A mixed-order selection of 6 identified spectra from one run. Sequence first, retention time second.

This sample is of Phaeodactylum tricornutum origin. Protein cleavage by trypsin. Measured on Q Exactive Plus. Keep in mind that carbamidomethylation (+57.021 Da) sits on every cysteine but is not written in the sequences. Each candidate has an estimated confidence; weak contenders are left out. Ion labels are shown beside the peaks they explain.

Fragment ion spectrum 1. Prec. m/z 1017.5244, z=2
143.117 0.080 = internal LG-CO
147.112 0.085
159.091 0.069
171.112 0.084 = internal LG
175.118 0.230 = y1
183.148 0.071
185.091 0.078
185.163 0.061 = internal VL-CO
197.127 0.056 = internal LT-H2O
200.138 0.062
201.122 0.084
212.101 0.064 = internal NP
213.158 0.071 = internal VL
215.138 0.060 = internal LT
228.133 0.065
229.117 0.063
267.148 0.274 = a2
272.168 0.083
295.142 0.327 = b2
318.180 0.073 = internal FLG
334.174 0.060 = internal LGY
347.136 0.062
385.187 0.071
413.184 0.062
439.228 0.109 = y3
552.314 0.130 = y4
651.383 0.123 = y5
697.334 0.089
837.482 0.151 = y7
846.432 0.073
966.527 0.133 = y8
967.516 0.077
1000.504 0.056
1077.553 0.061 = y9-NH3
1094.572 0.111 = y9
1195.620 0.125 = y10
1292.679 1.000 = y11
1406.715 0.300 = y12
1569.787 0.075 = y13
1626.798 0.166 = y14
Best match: FFLGYNPTQESVVLTYR
Match confidence: 0.99
RT (min): 69.6

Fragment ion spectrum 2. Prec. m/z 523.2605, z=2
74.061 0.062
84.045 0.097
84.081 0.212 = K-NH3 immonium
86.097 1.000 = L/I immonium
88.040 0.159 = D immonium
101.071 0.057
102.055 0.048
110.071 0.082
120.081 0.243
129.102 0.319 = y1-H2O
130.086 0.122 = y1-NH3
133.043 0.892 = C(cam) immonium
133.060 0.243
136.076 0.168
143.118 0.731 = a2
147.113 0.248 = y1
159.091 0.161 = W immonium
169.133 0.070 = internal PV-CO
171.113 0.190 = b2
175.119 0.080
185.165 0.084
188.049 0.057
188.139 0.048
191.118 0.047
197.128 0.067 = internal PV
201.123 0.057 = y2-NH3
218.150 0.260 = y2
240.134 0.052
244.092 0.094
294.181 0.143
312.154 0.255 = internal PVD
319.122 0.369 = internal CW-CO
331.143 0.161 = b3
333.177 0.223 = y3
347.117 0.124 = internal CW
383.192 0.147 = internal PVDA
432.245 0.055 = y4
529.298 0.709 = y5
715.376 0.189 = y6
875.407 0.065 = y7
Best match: GLCWPVDAK
Match confidence: 0.99
RT (min): 45.2

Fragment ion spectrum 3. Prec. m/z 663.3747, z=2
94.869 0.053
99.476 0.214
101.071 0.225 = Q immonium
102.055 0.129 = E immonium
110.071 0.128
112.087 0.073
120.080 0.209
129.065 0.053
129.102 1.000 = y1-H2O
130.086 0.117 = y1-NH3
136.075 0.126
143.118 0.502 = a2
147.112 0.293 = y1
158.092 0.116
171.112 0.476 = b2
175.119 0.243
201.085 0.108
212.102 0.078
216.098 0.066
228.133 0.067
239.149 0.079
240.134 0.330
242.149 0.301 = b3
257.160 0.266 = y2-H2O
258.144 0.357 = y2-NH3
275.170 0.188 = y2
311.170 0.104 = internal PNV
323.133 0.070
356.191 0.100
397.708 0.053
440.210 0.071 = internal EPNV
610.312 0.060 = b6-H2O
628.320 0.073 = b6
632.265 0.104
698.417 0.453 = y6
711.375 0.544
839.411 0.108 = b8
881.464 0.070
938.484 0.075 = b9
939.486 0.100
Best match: GLAEKEPNVIQK
Match confidence: 0.99
RT (min): 20.4

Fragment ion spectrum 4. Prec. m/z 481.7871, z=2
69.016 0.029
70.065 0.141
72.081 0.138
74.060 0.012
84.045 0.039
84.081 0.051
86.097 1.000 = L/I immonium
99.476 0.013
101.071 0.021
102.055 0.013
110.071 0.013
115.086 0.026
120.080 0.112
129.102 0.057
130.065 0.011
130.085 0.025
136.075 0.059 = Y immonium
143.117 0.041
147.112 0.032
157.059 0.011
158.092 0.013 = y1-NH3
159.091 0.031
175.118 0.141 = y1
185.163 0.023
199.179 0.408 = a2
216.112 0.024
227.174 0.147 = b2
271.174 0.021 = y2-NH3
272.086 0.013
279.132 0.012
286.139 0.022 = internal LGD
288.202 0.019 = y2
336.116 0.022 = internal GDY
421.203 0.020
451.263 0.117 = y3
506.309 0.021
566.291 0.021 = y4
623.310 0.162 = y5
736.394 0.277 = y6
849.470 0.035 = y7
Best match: LLLGDYLR
Match confidence: 0.99
RT (min): 56.9

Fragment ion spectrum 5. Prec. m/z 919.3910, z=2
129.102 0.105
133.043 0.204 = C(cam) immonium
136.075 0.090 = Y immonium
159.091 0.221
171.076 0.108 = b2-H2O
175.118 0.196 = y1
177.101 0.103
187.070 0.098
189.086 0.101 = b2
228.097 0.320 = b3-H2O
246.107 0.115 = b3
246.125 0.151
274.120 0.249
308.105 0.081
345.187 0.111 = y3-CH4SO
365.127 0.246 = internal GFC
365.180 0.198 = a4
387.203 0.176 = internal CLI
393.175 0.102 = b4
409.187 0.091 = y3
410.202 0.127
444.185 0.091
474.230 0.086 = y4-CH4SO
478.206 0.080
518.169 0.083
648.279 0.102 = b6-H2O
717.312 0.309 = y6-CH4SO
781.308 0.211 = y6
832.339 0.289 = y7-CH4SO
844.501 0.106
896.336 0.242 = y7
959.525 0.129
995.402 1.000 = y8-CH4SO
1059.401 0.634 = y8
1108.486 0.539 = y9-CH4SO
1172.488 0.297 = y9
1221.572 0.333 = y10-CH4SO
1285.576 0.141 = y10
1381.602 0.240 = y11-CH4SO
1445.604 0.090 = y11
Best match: STGFCLIYDNEESM(+15.99)R
Match confidence: 0.99
RT (min): 51.3

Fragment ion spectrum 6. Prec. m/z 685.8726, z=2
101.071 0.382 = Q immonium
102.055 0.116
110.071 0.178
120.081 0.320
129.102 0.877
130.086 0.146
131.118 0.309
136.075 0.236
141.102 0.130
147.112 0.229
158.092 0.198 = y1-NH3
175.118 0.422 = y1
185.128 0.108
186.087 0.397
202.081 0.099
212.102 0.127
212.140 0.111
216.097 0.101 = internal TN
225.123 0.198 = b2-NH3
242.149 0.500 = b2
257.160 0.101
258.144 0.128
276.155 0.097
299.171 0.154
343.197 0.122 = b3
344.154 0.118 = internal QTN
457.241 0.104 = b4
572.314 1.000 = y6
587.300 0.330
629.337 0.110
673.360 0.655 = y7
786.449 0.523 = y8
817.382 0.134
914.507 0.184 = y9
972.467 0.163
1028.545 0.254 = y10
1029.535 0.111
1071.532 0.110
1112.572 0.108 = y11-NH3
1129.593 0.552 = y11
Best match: LQTNQLTPSAAAR
Match confidence: 0.99
RT (min): 26.8